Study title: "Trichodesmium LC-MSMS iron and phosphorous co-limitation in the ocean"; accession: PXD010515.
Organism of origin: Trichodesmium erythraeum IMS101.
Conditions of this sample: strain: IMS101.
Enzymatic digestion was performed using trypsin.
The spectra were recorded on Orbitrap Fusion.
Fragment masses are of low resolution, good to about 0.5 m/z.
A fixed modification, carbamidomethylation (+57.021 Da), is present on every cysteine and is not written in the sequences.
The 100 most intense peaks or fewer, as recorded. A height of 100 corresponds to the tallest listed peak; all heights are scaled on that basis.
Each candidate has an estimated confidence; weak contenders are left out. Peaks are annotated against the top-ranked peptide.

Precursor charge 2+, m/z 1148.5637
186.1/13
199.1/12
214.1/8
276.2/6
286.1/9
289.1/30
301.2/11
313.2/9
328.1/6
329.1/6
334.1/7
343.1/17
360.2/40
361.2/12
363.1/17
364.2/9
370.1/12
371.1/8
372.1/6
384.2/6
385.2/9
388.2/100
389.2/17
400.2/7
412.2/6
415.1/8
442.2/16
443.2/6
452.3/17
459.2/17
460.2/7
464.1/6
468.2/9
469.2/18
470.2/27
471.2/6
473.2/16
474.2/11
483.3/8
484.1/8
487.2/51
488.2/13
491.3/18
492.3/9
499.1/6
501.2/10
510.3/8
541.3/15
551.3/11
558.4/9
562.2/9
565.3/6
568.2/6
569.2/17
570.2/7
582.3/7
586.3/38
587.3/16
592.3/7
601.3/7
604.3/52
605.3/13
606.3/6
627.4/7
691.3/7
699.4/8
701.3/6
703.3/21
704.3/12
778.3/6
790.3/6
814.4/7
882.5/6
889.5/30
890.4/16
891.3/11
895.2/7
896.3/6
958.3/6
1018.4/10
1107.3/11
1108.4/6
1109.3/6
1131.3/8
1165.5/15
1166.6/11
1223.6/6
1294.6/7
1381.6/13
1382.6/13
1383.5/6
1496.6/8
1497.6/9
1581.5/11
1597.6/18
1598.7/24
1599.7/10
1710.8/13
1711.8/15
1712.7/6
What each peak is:
* 276.2 = y(2)
* 289.1 = b(3)
* 360.2 = a(4)
* 363.1 = y(3)
* 370.1 = b(4)-H2O
* 388.2 = b(4)
* 389.2 = b(4) isotope
* 459.2 = a(5)
* 469.2 = b(5)-H2O
* 470.2 = b(5)-NH3
* 471.2 = b(5)-NH3 isotope
* 473.2 = y(4)-H2O
* 487.2 = b(5)
* 488.2 = b(5) isotope
* 491.3 = y(4)
* 558.4 = a(6)
* 568.2 = b(6)-H2O
* 569.2 = b(6)-NH3
* 570.2 = b(6)-NH3 isotope
* 586.3 = b(6)
* 604.3 = y(5)
* 605.3 = y(5) isotope
* 691.3 = y(12) 2+
* 699.4 = b(7)
* 703.3 = y(6)
* 704.3 = y(6) isotope
* 814.4 = y(7)-H2O
* 889.5 = y(8)
* 890.4 = y(8) isotope
* 1018.4 = y(9)
* 1165.5 = y(10)
* 1166.6 = y(10) isotope
* 1294.6 = y(11)
* 1381.6 = y(12)
* 1382.6 = y(12) isotope
* 1496.6 = y(13)
* 1497.6 = y(13) isotope
* 1597.6 = y(14)
* 1710.8 = y(15)
* 1711.8 = y(15) isotope
Peptide: SSNVVVITDSEFEGEVLQSEK - 0.99
Modified residues: none
Elemental formula: C98H158N24O39
Calculated mass: 2295.1118 Da
Backbone bonds with an ion: 16 of 20
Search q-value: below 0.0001
Taxon: Trichodesmium erythraeum
Neutral mass: 2295.113 Da